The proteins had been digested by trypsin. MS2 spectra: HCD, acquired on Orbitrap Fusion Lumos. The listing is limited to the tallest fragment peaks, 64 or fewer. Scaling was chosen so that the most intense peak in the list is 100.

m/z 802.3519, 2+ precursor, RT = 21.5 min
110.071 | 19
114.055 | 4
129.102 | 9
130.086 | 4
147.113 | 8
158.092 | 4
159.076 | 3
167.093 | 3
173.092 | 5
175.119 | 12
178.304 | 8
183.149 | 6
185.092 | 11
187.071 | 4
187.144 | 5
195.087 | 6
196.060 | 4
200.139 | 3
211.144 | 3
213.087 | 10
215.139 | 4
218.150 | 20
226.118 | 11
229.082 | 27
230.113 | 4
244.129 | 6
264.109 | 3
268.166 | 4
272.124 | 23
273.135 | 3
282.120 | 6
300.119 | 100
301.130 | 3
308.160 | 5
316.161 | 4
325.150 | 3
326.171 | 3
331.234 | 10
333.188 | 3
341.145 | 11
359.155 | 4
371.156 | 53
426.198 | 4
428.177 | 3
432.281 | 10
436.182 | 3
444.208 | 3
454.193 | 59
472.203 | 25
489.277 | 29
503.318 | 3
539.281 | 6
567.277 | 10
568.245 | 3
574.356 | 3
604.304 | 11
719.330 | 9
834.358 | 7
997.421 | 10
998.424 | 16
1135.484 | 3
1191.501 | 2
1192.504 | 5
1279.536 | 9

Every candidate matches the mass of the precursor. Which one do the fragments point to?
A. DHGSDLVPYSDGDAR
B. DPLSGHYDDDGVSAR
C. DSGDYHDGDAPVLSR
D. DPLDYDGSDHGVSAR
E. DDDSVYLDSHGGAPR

B, sequence DPLSGHYDDDGVSAR. Compare the matched b and y ions: 1 for A, 10 for B, 1 for C, 5 for D and 1 for E.

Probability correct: 99%
What each peak is:
489.28 → y5+
272.12 → int(DGV)
110.07 → immonium H
175.12 → y1+
185.09 → a2+
226.12 → int(GVS-H2O)
604.30 → y6+
997.42 → y9+
213.09 → b2+
719.33 → y7+
834.36 → y8+
282.12 → int(SGH)
244.13 → int(GVS)
308.16 → b3-H2O+
359.16 → int(DGVS)
316.16 → y3-NH3+
158.09 → y1-NH3+
264.11 → int(SGH-H2O)
326.17 → b3+
333.19 → y3+
1191.50 → y11+